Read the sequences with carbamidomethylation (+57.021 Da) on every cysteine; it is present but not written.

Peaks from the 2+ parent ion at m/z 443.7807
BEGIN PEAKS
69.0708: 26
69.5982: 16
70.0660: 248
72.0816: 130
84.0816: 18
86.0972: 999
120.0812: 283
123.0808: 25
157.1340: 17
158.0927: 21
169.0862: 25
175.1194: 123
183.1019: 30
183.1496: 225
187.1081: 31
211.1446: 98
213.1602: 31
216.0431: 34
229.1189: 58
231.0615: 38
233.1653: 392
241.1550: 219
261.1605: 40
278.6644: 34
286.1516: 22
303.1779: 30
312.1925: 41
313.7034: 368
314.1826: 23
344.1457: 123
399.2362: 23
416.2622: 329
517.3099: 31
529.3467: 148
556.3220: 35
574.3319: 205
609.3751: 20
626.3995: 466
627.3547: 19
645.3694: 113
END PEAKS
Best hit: FIPIIQR
Posterior probability: 0.95
Mods: none; Error: +3.6 ppm; Matched intensity: 74%; Residues the ladder does not order: F1-I2
Peak annotations: imm. P at 70.0660; imm. L/I at 86.0972; imm. F at 120.0812; y1-NH3+ at 158.0927; y1+ at 175.1194; int. IP-CO at 183.1496; int. IP at 211.1446; a2+ at 233.1653; b2+ at 261.1605; y2-NH3+ at 286.1516; y2+ at 303.1779; y5++ at 313.7034; y3-NH3+ at 399.2362; y3+ at 416.2622; y4+ at 529.3467; y5-NH3+ at 609.3751; y5+ at 626.3995

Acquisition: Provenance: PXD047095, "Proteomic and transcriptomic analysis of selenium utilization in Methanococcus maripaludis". Species of origin: Methanococcus maripaludis. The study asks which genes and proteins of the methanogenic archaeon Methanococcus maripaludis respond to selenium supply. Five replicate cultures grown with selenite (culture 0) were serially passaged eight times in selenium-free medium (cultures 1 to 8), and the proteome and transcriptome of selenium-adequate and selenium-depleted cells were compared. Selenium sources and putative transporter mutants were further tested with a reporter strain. Sample conditions: strain: JJ (DSM 2067); genome: CP026606; material: cells; medium: McSe medium. The peptides come from proteins digested with trypsin. Fragment spectra were generated by HCD and measured on Q Exactive.